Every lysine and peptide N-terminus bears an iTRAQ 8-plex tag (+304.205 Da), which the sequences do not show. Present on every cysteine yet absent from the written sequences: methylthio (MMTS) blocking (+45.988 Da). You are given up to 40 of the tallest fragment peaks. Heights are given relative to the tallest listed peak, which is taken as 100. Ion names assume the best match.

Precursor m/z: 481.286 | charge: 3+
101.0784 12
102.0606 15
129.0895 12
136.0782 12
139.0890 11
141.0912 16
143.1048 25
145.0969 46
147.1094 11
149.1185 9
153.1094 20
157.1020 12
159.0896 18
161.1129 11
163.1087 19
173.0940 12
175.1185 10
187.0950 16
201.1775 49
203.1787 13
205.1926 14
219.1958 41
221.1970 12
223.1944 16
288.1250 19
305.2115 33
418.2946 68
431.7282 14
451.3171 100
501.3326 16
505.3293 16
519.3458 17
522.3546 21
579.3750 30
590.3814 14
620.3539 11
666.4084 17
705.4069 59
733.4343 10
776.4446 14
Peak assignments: y1 +K 451.3171, y2 +A 522.3546, y3 +G 579.3750, y4 +S 666.4084, b1 +I 418.2946, b2 +T 519.3458, b3 +A 590.3814, b4 +D 705.4069, b5 +A 776.4446, y2-NH3 505.3293, b2-H2O 501.3326, cleaved tag 305.2115
What it could be:
  ITADASGAK (0.99)
Modifications: only the fixed ones | Molecular formula: C48[13C]14H108N16[15N]2O20 | Monoisotopic mass: 1440.8398 Da | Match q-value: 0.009 | Observed mass: 1440.836 Da | Termini: one end was not made by the enzyme

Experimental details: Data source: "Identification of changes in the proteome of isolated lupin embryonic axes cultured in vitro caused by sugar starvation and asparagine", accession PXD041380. Organisms in this study: Lupinus albus and Lupinus mutabilis. Peptides were generated by digestion with trypsin. Spectra were acquired on Q Exactive.